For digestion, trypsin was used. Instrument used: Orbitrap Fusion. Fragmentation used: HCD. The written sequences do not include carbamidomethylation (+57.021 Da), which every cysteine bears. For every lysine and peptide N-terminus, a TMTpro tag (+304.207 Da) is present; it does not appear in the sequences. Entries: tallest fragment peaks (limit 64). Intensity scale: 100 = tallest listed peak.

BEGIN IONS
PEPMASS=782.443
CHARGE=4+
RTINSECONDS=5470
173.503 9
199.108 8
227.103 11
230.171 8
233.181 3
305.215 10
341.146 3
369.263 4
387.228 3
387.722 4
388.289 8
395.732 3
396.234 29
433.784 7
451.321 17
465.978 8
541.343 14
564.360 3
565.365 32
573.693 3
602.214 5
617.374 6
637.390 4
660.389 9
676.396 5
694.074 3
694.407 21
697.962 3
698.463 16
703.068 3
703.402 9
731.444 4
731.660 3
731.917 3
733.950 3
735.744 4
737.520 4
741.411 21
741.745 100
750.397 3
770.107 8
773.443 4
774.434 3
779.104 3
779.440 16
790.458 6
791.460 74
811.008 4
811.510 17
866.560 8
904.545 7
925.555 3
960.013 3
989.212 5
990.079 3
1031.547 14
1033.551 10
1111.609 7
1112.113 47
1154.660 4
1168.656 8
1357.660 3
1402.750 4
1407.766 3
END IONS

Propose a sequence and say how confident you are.
KEPKPEPMEEDLPENK (99%)

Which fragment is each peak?
EP-CO internal 199.108
EP internal 227.103
intact tag 305.215
PEN internal 341.146
b_1^2 369.263
y_4-H2O^2 387.228
y_4-NH3^2 387.722
y_4^2 396.234
b_2^2 433.784
y_1 451.321
b_4^3 465.978
b_6^3 541.343
y_2 565.365
b_7^3 573.693
PMEED internal 602.214
b_8^3 617.374
b_9^3 660.389
y_3-H2O 676.396
y_3 694.407
b_4^2 698.463
b_10^3 703.402
b_1 737.520
b_11^3 741.745
y_4-H2O 773.443
y_4-NH3 774.434
b_12^3 779.440
y_4 791.460
b_6^2 811.510
b_2 866.560
y_5 904.545
b_8^2 925.555
b_9^2 990.079
b_11^2 1112.113
b_12^2 1168.656

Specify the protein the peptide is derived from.
Stress-induced-phosphoprotein 1 (Stip1, Q60864), residues 207 to 222.